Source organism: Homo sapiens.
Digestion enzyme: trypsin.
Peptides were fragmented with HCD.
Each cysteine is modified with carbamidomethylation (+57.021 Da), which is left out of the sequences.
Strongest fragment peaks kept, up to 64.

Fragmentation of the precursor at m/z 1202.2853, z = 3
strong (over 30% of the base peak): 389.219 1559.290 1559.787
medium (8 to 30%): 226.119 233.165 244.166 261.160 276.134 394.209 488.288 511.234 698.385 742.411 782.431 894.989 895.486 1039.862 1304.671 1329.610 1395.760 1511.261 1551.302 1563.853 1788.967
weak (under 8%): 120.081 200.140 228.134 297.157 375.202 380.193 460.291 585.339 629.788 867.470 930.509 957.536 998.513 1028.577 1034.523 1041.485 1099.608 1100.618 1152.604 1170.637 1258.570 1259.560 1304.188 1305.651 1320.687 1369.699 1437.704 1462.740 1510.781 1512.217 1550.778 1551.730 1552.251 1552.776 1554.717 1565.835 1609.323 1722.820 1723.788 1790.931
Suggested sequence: IFQVPPGQMPNGNFFAAPQPAPGAAAASKPNSTVPK
Probability: 90%
Mods: none; Mass error: +1.2 ppm; Intensity explained: 76%; Measured neutral mass: 3603.834 Da; Residues whose order the peaks leave open: I1-F2, P6-Q8, P10-A16, P18-Q19, P20-A21, P22-A24, S28-K29, P30-V34, P35-K36
What each peak is: 244.166 (y2), 742.411 (y7), 957.536 (y9), 1028.577 (y10), 1099.608 (y11), 1170.637 (y12), 1395.760 (y15), 698.385 (y15++), 1563.853 (y17), 782.431 (y17++), 1788.967 (y19), 894.989 (y19++), 930.509 (y20++), 1304.188 (y27++), 1369.699 (y28++), 1510.781 (y31++), 1559.290 (y32++), 261.160 (b2), 389.219 (b3), 488.288 (b4), 585.339 (b5), 867.470 (b8), 998.513 (b9), 1550.778 (y32-NH3++), 233.165 (a2), 460.291 (a4), 200.140 (internal QV-CO), 226.119 (internal PQ), 228.134 (internal QV), 276.134 (internal FQ), 297.157 (internal APQ), 375.202 (internal FQV), 380.193 (internal PPGQ), 394.209 (internal APQP), 511.234 (internal PPGQM), 120.081 (immonium F), 895.486 (y19++ 13C), 1100.618 (y11 13C), 1559.787 (y32++ 13C)